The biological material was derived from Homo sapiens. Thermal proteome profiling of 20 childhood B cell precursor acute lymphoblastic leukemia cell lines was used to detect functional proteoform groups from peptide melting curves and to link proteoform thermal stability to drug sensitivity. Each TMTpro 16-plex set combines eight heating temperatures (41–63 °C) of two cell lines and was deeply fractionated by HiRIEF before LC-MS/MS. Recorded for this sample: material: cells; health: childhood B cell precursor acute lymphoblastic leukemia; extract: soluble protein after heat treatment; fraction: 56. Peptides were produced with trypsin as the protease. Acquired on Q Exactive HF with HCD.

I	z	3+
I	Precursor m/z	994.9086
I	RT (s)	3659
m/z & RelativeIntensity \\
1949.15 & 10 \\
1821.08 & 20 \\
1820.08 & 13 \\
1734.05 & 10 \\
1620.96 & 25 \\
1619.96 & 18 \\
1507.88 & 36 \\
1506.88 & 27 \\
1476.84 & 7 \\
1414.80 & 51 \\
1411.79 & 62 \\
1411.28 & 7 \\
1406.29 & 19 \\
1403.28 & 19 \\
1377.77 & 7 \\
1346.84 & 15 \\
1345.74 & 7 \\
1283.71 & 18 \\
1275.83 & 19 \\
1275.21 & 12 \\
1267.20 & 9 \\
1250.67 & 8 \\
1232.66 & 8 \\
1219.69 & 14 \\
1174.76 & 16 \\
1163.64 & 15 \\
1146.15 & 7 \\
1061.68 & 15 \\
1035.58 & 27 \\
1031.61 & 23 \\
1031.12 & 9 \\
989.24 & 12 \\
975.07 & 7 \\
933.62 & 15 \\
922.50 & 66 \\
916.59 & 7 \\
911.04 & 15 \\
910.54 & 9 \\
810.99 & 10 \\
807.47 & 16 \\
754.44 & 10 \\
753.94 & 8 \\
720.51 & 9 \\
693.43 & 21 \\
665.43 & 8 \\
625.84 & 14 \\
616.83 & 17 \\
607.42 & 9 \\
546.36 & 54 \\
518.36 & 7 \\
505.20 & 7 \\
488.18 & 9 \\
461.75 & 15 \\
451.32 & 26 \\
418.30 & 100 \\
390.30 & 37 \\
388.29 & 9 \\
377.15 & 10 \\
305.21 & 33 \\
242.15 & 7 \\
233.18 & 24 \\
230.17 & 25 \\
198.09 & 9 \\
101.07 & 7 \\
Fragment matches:
451.32 → y1 +K[+304.2071]
607.42 → y2 +R
720.51 → y3 +L
933.62 → y5 +NV
1061.68 → y6 +Q
1174.76 → y7 +L
1346.84 → y9 +AT
1506.88 → y10 +C[+57.0215]
753.94 → y10(2+)
1619.96 → y11 +L
1820.08 → y13 +SL
910.54 → y13(2+)
1031.12 → y15(2+) +LQ
418.30 → b1 +[+304.2071]-I
546.36 → b2 +Q
693.43 → b3 +F
807.47 → b4 +N
922.50 → b5 +D
1035.58 → b6 +L
1163.64 → b7 +Q
1250.67 → b8 +S
1476.84 → b10 +LL
916.59 → y5-NH3
1232.66 → b8-H2O
1345.74 → b9-H2O
390.30 → a1
518.36 → a2
665.43 → a3
989.24 → prec-NH3(3+)
242.15 → internal LQ
377.15 → internal FND
505.20 → internal QFND
101.07 → imm Q
305.21 → whole tag
754.44 → y10(2+) M+1
911.04 → y13(2+) M+1
1507.88 → y10 M+1
1620.96 → y11 M+1
1821.08 → y13 M+1
Possible sequences:
- [+304.2071]-IQFNDLQSLLC[+57.0215]ATLQNVLRK[+304.2071]	0.99
Modifications: a TMTpro tag on the N-terminus, carbamidomethylation on C11 and a TMTpro tag on K20
Elemental formula: C120[13C]14H226N32[15N]4O37S
Calculated mass: 2981.6981 Da
Error: +2.0 ppm
Backbone bonds with an ion: 17 of 19
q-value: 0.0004
From protein: Importin subunit beta-1 (KPNB1, Q14974)
Position in protein: 575-594
Species: Homo sapiens